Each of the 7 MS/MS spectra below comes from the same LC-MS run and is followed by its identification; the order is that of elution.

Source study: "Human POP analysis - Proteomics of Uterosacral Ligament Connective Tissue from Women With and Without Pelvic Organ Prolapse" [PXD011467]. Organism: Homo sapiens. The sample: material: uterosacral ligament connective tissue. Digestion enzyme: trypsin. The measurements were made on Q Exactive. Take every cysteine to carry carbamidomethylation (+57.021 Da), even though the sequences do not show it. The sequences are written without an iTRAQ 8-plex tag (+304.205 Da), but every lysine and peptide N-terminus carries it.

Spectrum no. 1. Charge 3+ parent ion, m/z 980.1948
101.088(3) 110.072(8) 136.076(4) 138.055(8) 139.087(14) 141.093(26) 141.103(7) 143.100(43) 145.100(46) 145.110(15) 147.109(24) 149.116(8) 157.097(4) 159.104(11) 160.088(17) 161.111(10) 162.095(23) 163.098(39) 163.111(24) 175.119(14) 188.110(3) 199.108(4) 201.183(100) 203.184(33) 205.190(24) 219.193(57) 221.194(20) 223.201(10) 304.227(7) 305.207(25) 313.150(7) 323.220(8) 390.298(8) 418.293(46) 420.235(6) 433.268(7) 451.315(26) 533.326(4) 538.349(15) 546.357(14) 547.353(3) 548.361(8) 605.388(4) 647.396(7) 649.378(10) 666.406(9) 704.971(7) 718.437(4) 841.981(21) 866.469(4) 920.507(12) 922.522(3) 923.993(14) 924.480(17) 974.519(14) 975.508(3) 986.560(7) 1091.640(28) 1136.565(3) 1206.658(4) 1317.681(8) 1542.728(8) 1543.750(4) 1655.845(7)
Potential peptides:
1) LQTASDESYKDPTNIQSK selected as M+1, 99%
Mods: only the fixed ones; Protein: Spectrin alpha chain, non-erythrocytic 1 (SPTAN1, Q13813); Observed mass: 2937.563 Da (M+1 peak); Order not fixed by the main ion series: S5-D6, E7-S8, Y9-K10, P12-I15
Ion assignments: 136.076 imm(Y) | 313.150 internal PTN | 390.298 a_1 | 418.293 b_1 | 451.315 y_1 | 538.349 y_2 | 546.357 b_2 | 647.396 b_3 | 649.378 y_3-17 | 666.406 y_3 | 718.437 b_4 | 866.469 b_10^2 | 920.507 b_6 | 923.993 b_11^2 | 1091.640 y_7 | 1136.565 b_8 | 1206.658 y_8

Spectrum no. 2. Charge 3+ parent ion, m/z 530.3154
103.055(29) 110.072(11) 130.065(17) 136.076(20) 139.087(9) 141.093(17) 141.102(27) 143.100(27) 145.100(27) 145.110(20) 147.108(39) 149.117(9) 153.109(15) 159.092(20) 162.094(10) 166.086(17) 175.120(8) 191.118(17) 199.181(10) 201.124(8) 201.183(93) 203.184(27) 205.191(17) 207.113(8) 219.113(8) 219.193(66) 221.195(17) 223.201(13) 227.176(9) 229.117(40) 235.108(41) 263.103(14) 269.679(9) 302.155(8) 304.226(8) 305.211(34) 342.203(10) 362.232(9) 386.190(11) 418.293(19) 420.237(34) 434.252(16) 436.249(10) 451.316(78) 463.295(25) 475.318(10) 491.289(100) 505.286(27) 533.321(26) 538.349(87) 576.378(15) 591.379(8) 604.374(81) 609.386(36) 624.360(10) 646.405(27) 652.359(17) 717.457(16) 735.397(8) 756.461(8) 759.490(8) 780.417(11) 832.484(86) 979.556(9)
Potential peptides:
1) WLLDFASK selected as M+1, 99%
Mods: only the fixed ones; Protein: Long-chain-fatty-acid--CoA ligase 1 (ACSL1, P33121); Observed mass: 1587.924 Da (M+1 peak); Order not fixed by the main ion series: none
Ion assignments: 159.092 imm(W) | 269.679 y_2^2 | 305.211 whole tag | 342.203 internal LLD | 436.249 y_5^2 | 451.316 y_1 | 463.295 a_1 | 491.289 b_1 | 538.349 y_2 | 576.378 a_2 | 591.379 y_3-18 | 604.374 b_2 | 609.386 y_3 | 717.457 b_3 | 756.461 y_4 | 832.484 b_4 | 979.556 b_5

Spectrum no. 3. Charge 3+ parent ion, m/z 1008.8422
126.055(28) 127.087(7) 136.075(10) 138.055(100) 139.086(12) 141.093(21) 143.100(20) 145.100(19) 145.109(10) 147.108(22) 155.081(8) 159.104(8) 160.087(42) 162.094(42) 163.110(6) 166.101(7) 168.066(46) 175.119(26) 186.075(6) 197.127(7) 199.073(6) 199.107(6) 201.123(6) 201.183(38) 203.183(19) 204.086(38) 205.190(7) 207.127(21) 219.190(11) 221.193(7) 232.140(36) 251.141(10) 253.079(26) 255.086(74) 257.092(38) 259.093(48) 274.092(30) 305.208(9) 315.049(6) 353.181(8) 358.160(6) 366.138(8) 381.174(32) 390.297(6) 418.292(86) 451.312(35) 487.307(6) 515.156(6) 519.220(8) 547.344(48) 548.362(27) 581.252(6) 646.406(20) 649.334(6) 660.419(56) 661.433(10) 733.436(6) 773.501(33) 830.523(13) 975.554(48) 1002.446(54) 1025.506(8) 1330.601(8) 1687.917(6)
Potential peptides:
1) LLDSLEPPGEPGPSTNIPENDTVDGR selected as M+1, 90%
Mods: only the fixed ones; Protein: Protein TFG (TFG, Q92734); Observed mass: 3023.505 Da (M+1 peak); Order not fixed by the main ion series: L2-D3, L5-E6, P7-S14, T15-I17, P18-D24
Ion assignments: 175.119 y_1 | 232.140 y_2 | 381.174 internal EPPG | 390.297 a_1 | 418.292 b_1 | 646.406 b_3 | 733.436 b_4 | 975.554 b_6 | 1002.446 y_9 | 1330.601 y_12

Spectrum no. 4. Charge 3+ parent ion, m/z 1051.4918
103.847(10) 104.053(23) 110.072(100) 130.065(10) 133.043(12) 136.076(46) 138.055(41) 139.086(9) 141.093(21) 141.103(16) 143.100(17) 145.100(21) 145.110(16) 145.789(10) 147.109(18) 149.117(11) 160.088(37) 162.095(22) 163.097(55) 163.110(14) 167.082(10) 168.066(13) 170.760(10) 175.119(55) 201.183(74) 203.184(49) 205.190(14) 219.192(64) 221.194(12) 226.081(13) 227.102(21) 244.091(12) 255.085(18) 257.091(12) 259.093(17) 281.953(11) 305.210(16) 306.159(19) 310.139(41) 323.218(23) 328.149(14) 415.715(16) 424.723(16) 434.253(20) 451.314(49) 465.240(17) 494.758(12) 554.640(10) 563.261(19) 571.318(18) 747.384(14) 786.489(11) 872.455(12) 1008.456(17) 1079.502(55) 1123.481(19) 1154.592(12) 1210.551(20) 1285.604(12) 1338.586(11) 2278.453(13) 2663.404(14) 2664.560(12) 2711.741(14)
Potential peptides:
1) EAQNTCAMLTTFNEIDMSNIQEMR selected as M+1, 85%
Mods: only the fixed ones; Protein: Dihydrolipoyllysine-residue succinyltransferase component of 2-oxoglutarate dehydrogenase complex, mitochondrial (DLST, P36957); Observed mass: 3151.454 Da (M+1 peak); Order not fixed by the main ion series: A2-N4, T5-C6, L9-I15, D16-I20, Q21-E22
Ion assignments: 104.053 imm(M) | 133.043 imm(C(cam)) | 175.119 y_1 | 305.210 whole tag | 306.159 y_2 | 434.253 b_1 | 563.261 y_4 | 747.384 b_4 | 1008.456 b_6 | 1079.502 b_7 | 1123.481 y_9 | 1210.551 b_8

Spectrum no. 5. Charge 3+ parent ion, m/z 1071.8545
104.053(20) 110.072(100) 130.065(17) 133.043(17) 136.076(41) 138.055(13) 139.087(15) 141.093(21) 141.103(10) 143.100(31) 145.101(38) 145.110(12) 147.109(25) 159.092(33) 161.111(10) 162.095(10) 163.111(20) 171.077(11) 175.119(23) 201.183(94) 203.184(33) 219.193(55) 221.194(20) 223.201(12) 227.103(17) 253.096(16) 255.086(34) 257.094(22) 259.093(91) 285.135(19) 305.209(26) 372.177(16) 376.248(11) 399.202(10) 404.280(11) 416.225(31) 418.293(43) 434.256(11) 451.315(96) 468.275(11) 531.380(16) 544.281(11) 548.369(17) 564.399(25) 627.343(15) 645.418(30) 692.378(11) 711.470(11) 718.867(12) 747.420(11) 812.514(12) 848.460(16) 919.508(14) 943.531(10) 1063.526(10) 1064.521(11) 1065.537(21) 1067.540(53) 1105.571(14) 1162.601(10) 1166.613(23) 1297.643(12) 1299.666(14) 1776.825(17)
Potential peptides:
1) EALEAESAWCYLYGTGSVAGVYLPGSR selected as M+3, 90%
Mods: only the fixed ones; Protein: Plectin (PLEC, Q15149); Observed mass: 3212.542 Da (M+3 peak); Order not fixed by the main ion series: A2-E4, A5-A8, W9-V18, G20-V21, Y22-L23, P24-S26
Ion assignments: 133.043 imm(C(cam)) | 136.076 imm(Y) | 159.092 imm(W) | 175.119 y_1 | 399.202 y_4-17 | 416.225 y_4 | 434.256 b_1 | 692.378 y_6 | 747.420 b_4 | 848.460 y_8 | 919.508 y_9 | 1105.571 b_8

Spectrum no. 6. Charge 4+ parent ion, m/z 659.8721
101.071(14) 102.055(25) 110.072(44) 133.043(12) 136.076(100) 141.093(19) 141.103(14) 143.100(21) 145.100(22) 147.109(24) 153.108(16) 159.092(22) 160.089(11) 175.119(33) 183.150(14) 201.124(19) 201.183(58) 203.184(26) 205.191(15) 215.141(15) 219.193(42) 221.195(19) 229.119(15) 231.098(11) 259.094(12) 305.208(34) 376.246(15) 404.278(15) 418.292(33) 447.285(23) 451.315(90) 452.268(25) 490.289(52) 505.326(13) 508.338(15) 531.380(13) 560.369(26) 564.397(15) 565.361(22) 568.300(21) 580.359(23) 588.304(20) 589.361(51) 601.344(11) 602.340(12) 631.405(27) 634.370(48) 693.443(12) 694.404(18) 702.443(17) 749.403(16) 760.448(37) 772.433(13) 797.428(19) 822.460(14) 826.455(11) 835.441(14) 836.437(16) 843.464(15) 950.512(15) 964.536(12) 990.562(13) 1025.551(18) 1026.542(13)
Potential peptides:
1) AALAEITEMVAQLHGTMIK selected as M+1, 85%
Mods: only the fixed ones; Protein: FERM, ARHGEF and pleckstrin domain-containing protein 1 (FARP1, Q9Y4F1); Observed mass: 2635.459 Da (M+1 peak); Order not fixed by the main ion series: I6-L13, H14-M17
Ion assignments: 101.071 imm(Q) | 102.055 imm(E) | 110.072 imm(H) | 305.208 whole tag | 376.246 b_1 | 447.285 b_2 | 451.315 y_1 | 560.369 b_3 | 564.397 y_2 | 631.405 b_4 | 760.448 b_5 | 990.562 y_6

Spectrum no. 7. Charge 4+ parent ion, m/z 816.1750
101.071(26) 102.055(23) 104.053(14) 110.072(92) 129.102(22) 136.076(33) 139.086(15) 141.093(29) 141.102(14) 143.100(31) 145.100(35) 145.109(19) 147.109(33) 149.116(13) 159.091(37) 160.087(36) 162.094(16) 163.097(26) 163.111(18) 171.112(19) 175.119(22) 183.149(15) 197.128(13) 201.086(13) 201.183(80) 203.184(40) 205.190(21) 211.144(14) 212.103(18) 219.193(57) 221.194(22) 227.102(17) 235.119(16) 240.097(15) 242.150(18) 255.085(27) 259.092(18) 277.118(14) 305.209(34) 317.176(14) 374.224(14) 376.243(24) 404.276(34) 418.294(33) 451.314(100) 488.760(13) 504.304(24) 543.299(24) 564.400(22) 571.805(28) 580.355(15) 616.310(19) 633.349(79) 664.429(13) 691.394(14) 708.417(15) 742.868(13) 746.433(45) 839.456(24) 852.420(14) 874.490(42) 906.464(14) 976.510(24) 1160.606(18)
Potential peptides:
1) AQELQQTGVLGAFESSFWHMQEK selected as M+2, 99%
Mods: only the fixed ones; Protein: Laminin subunit beta-2 (LAMB2, P55268); Observed mass: 3260.671 Da (M+2 peak); Order not fixed by the main ion series: Q6-G8, V9-W18
Ion assignments: 101.071 imm(Q) | 102.055 imm(E) | 104.053 imm(M) | 110.072 imm(H) | 159.091 imm(W) | 242.150 internal LGA | 305.209 whole tag | 376.243 b_1 | 451.314 y_1 | 488.760 y_5^2 | 504.304 b_2 | 580.355 y_2 | 616.310 b_3-17 | 633.349 b_3 | 691.394 y_3-17 | 708.417 y_3 | 746.433 b_4 | 839.456 y_4 | 874.490 b_5 | 976.510 y_5 | 1160.606 b_8